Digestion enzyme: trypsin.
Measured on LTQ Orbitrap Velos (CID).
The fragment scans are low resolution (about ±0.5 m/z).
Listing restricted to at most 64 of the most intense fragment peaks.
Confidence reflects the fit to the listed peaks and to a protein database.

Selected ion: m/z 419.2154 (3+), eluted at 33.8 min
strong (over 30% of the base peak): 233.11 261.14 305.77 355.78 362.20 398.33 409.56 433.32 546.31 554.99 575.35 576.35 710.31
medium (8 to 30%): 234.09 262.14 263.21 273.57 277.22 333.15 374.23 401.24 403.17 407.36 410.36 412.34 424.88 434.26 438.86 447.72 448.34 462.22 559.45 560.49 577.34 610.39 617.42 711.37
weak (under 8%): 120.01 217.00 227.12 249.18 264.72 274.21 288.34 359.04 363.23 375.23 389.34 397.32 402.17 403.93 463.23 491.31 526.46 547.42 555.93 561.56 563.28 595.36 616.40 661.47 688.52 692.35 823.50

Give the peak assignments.
ion	m/z
y(3)	362.20
y(4)	433.32
y(5)	546.31
y(5)^2+	273.57
y(6)	661.47
y(8)^2+	462.22
y(9)^2+	526.46
y(10)^2+	554.99
b(3)	333.15
b(5)	595.36
b(6)	710.31
b(6)^2+	355.78
b(7)	823.50
b(7)^2+	412.34
b(8)^2+	447.72
b(9)^2+	491.31
b(6)-H2O	692.35
b(7)-H2O^2+	403.17
b(8)-H2O^2+	438.86
y(3) iso1	363.23
y(4) iso1	434.26
y(5) iso1	547.42
b(6) iso1	711.37

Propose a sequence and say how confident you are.
* FGKDFDLASQK (confidence 99%)

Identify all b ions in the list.
b3, b5, b6, b7, b8 and b9.

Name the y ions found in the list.
y3, y4, y5, y6, y8, y9 and y10.

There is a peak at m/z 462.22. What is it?
m/z 462.22 is due to y(8)^2+, that is, the last 8 residues (DFDLASQK), charge 2+.